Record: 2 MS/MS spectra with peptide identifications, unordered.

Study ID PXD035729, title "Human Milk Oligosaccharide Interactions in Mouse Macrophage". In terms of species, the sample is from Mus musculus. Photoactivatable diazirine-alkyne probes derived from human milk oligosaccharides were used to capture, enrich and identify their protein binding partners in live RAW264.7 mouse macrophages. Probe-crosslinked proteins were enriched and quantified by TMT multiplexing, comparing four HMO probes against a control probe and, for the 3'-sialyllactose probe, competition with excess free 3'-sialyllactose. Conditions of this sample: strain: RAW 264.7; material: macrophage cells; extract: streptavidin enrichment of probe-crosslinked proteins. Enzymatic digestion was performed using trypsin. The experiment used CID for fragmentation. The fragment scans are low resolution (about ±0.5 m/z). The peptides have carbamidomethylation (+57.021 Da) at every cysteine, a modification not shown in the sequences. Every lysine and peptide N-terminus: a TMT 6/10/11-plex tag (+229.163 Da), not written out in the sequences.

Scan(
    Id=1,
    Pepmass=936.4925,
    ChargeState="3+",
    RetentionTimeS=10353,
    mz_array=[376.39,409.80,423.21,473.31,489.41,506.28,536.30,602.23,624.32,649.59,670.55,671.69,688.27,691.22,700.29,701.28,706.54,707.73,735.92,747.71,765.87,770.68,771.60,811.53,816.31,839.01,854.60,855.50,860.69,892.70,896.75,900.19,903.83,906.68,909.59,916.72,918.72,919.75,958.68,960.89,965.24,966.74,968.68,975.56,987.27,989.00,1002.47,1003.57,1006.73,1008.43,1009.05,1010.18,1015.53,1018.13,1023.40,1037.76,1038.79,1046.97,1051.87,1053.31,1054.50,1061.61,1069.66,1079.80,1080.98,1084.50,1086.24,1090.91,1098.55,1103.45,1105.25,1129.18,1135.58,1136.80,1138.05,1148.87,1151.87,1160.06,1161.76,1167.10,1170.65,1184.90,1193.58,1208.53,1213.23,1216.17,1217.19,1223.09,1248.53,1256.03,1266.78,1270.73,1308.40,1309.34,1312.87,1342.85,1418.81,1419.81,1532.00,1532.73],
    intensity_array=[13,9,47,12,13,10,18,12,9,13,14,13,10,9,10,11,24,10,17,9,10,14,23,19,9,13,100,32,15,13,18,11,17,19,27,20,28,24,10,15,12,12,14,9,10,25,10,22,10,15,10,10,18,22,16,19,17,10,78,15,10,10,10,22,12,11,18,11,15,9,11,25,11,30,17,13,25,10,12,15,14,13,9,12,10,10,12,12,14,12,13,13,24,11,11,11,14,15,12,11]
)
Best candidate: LDLVAIPDFEAGAMENWGLLTFR
Est. probability: 0.99
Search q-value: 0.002
Taxon: Mus musculus
Stretches of unproven order: L1-V4, A5-I6, P7-E10, A11-G12, T21-R23
Peaks accounted for: {"y3": 423.21, "y4": 536.30, "y5": 649.59, "b4": 670.55, "y6": 706.54, "y6 iso1": 707.73, "b12(2+)": 735.92, "b13(2+)": 771.60, "b6": 854.60, "b6 iso1": 855.50, "y7 or b15-18(2+)": 892.70, "b16(2+)": 958.68, "y8": 1006.73, "b17(2+)": 1051.87, "y19(2+)": 1069.66, "y9": 1135.58, "b19(2+)": 1136.80, "y10": 1266.78, "b10": 1342.85}

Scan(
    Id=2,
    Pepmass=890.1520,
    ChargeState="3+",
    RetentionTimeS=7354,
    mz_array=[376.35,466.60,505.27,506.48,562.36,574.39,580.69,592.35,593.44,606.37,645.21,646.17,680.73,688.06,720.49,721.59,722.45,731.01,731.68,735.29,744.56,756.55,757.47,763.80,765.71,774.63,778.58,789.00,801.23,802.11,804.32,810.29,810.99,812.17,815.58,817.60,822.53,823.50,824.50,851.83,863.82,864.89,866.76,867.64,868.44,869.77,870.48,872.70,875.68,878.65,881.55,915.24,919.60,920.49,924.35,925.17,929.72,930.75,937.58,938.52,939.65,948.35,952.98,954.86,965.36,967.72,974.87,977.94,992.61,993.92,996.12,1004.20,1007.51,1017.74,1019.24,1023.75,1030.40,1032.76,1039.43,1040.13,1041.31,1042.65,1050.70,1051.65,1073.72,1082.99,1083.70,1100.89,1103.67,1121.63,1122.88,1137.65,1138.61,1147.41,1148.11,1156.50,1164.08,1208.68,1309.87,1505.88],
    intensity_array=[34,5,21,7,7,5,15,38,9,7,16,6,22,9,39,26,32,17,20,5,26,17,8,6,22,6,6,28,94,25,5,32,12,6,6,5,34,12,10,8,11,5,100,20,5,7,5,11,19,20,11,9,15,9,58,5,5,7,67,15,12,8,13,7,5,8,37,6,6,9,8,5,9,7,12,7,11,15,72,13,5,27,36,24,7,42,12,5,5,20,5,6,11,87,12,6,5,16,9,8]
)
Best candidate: QPHILLLDEATSALDTESEK
Est. probability: 0.99
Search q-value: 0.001
Stretches of unproven order: P2-L6, L7-D8, E17-S18
Peaks accounted for: {"y1": 376.35, "b6(2+)": 466.60, "y2": 505.27, "b8(2+)": 580.69, "y3 or b3": 592.35, "b9(2+)": 645.21, "b10(2+)": 680.73, "b11(2+)": 731.01, "b12(2+)": 774.63, "b13-18(2+)": 801.23, "b13(2+)": 810.29, "y5": 822.53, "y5 iso1": 823.50, "b14(2+)": 866.76, "y14(2+)": 869.77, "b15-18(2+)": 915.24, "y6-18": 919.60, "y6-18 iso1": 920.49, "b15(2+)": 924.35, "y6": 937.58, "y6 iso1": 938.52, "b16(2+)": 974.87, "y17(2+) or b17(2+)": 1039.43, "y7": 1050.70, "y7 iso1": 1051.65, "b18(2+)": 1082.99, "y8-18": 1103.67, "y8": 1121.63, "b19(2+)": 1147.41, "y19(2+)": 1156.50, "y9": 1208.68, "y10": 1309.87}